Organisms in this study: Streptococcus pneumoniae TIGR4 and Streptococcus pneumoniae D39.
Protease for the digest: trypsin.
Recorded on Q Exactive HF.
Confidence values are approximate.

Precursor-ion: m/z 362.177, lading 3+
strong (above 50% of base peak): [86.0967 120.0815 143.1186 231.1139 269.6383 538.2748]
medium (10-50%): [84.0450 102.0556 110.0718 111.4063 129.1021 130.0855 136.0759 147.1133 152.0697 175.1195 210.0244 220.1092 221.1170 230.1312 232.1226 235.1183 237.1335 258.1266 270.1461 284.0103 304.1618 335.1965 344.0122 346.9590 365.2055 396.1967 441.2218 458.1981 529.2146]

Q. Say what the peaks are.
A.
84.0450	imm E-H2O
102.0556	imm E
110.0718	imm H
120.0815	imm F
175.1195	y(1)
221.1170	y(3)++
235.1183	int. PH
258.1266	b(2)-H2O
269.6383	y(4)++
304.1618	y(2)
396.1967	y(7)-H2O++
441.2218	y(3)
538.2748	y(4)

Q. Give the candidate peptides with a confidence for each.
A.
1) QFEAAPHER	firm

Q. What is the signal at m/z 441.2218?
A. It is y(3) at m/z 441.2218: the last 3 residues (HER), charge 1+.

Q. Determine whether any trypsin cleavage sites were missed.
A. Zero.

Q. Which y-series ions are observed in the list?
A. y1, y2, y3 and y4.

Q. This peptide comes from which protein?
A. Tyrosine--tRNA ligase (tyrS, Q04I74, Streptococcus pneumoniae), residues 283 to 291.